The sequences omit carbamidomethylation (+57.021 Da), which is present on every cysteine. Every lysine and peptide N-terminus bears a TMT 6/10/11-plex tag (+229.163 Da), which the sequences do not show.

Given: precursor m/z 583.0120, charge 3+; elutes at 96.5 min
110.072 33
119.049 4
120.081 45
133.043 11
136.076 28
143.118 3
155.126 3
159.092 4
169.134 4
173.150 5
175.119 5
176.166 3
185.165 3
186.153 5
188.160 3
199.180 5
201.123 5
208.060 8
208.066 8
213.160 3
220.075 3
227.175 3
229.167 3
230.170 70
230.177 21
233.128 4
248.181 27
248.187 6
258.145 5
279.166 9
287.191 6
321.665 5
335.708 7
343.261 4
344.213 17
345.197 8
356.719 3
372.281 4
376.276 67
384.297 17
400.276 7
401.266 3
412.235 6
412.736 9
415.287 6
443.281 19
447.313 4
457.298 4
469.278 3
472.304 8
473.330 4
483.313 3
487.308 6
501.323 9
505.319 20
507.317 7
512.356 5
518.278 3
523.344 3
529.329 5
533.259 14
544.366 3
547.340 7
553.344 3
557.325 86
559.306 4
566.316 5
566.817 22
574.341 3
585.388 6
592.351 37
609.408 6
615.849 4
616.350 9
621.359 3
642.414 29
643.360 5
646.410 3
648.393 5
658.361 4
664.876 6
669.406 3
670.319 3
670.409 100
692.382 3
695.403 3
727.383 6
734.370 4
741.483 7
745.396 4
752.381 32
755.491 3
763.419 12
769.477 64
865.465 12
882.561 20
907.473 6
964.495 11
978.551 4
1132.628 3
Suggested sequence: NVNLVLLCSEK
Confidence: near certain, 99%
Mods: only the fixed ones; Chemical formula: C71[13C]8H137N17[15N]2O22S; Calculated monoisotopic mass: 1746.0115 Da; Precursor error: +1.5 ppm; Share of listed intensity explained: 54%; Bond coverage: 10 of 10; From protein: Zinc finger RNA-binding protein (ZFR, Q96KR1); Residues: 805-815; Taxon: Homo sapiens; Measured neutral mass: 1746.014 Da; Order taken from the database: none
Explained peaks:
133.043,C(cam) immonium
185.165,int. LV-CO
199.180,int. LL-CO
213.160,int. LV
227.175,int. LL
230.170,intact tag
344.213,b1
376.276,y1
415.287,a2
443.281,b2
487.308,y2-H2O
505.319,y2
529.329,a3
557.325,b3
574.341,y3-H2O
592.351,y3
642.414,a4
670.409,b4
734.370,y4-H2O
741.483,a5
752.381,y4
769.477,b5
865.465,y5
882.561,b6
978.551,y6

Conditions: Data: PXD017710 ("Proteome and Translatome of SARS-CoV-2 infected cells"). The sample was taken from Homo sapiens. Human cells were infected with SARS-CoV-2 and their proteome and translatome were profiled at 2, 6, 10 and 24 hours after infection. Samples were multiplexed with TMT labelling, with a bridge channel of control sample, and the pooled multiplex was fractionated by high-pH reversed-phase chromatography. The sample: run type: fraction series; material: cells; fraction: 6. The digestion used trypsin. Fragmentation was carried out by HCD, with Q Exactive HF as the instrument.